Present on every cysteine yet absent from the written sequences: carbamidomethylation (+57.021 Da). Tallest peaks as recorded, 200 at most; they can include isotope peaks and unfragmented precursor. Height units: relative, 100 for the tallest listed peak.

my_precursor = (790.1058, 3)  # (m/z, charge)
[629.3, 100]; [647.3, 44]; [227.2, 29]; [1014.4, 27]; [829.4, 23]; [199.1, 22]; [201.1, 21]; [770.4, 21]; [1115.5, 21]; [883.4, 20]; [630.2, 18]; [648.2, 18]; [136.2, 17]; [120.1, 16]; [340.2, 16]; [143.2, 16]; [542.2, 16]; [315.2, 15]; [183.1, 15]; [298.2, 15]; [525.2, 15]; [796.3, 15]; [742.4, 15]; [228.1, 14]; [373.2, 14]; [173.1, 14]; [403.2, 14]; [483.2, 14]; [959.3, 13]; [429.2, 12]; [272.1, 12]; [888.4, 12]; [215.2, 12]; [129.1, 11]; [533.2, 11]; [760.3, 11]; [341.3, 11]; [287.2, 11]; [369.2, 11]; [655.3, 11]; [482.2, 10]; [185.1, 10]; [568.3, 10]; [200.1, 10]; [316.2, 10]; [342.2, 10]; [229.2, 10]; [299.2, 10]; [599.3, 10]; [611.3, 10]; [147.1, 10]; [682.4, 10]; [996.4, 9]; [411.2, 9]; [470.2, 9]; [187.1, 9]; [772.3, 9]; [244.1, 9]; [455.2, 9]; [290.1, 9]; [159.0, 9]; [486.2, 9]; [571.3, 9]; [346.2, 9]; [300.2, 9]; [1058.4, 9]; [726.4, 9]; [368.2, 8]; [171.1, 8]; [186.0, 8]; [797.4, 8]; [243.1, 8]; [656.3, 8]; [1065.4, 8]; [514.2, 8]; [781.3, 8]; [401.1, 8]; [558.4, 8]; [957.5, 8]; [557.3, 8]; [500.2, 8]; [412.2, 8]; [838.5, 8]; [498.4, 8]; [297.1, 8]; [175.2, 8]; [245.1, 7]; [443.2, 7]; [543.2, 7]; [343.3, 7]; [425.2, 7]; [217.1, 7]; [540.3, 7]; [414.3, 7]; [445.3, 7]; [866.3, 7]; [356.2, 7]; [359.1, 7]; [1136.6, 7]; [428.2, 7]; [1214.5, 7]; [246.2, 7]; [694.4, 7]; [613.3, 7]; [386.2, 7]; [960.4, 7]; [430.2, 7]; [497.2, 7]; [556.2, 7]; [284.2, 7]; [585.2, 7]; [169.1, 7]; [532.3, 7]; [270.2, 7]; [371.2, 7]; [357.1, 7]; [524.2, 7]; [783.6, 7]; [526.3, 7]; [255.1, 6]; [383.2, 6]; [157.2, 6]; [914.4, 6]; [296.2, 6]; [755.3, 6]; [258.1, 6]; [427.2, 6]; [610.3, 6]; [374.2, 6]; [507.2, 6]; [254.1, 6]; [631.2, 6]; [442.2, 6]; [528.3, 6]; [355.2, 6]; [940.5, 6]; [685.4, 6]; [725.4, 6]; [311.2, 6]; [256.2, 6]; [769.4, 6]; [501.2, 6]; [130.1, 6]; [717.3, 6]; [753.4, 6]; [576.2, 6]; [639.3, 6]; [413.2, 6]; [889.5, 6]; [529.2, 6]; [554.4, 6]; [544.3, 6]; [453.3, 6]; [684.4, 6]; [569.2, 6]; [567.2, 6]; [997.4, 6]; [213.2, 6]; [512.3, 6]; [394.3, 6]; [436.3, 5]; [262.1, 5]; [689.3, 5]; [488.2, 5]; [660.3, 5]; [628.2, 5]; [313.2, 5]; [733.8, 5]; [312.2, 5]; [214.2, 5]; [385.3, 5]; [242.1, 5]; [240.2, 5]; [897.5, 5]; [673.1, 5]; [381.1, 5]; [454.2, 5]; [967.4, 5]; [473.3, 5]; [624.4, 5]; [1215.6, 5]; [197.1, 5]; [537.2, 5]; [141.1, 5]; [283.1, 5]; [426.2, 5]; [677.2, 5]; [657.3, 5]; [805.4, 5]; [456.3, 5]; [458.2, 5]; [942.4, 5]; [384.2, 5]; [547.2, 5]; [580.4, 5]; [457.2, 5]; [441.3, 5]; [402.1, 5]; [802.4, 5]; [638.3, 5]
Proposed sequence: AGVSNLLDILSAVTGQSIPELE[+14.0157]K (85%)
Calculated monoisotopic mass: 2367.2897 Da
Fragment matches: 129.1 b2 or y1-H2O, 147.1 y1, 272.1 y2-H2O, 290.1 y2, 315.2 b4 or y5++, 403.2 y3, 411.2 b5-H2O, 429.2 b5, 525.2 b6-NH3, 526.3 b6-NH3 isotope, 532.3 y4, 542.2 b6 or b11++, 611.3 y5-H2O, 629.3 y5, 630.2 y5 isotope, 655.3 b7, 742.4 y6, 770.4 b8, 829.4 y7, 883.4 b9, 957.5 y8, 1014.4 y9, 1115.5 y10

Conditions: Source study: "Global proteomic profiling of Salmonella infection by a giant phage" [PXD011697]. The biological material was derived from Salmonella phage SPN3US. Recorded for this sample: material: cells; medium: M9CA medium with glucose. The enzyme used for digestion was trypsin. For these measurements the instrument was Orbitrap Fusion Lumos. Fragment masses are of low resolution, good to about 0.5 m/z.